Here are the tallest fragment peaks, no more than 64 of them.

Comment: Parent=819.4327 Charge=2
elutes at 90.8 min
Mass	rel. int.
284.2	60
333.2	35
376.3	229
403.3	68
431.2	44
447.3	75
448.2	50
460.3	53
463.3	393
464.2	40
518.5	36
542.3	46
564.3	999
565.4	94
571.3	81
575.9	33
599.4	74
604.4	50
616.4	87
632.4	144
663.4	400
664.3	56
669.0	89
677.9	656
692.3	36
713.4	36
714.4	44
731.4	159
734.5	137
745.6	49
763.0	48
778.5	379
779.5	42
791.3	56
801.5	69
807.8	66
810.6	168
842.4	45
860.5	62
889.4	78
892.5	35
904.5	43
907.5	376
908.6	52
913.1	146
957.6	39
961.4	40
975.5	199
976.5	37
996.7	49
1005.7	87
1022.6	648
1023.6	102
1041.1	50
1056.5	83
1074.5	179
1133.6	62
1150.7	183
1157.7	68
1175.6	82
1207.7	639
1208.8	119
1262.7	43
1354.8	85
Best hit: IGIFGQDEDVTSK(+229.16), near certain, 99%
Molecular formula: C69[13C]4H117N16[15N]O25; Monoisotopic mass: 1636.8511 Da; Cleavages seen: 12 of 12; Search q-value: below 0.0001; Source protein: Sarcoplasmic/endoplasmic reticulum calcium ATPase 2 (ATP2A2, P16615); Protein positions: 638-650; Organism: Homo sapiens; Measured neutral mass: 1636.851 Da; Order not fixed by the main ion series: none
Explained peaks:
y3	564.3
y10(2+)	677.9
y7	1022.6
y9	1207.7
y4	663.4
y2	463.3
y5	778.5
y6	907.5
y1	376.3
b9	975.5
y8	1150.7
b10	1074.5
parent-H2O(2+)	810.6
b7	731.4
y11(2+)	734.5
y9 13C	1208.8
y7 13C	1023.6
y3 13C	565.4
y10-H2O(2+)	669.0
b6	616.4
y10	1354.8
b10-H2O	1056.5
b11	1175.6
b6-NH3	599.4
b11-H2O	1157.7
a4	403.3
b8	860.5
y8-NH3	1133.6
b3	284.2
y4 13C	664.3
a5	460.3
y6 13C	908.6
y9(2+)	604.4
y12(2+)	763.0
b8-H2O	842.4
b4	431.2
b7-NH3	714.4
b12	1262.7
y5 13C	779.5
y2 13C	464.2
b9-H2O	957.6
b9 13C	976.5
b7-H2O	713.4
y8(2+)	575.9

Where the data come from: The biological source of the sample is Homo sapiens. Experimental condition: strain: SH-SY5Y; material: cell lysate; extract: streptavidin enrichment of probe-labelled proteins. The protein sample was treated with trypsin for digestion. MS instrument: Orbitrap Fusion Lumos | fragmentation: CID. MS2 resolution: low (0.5 m/z tolerance).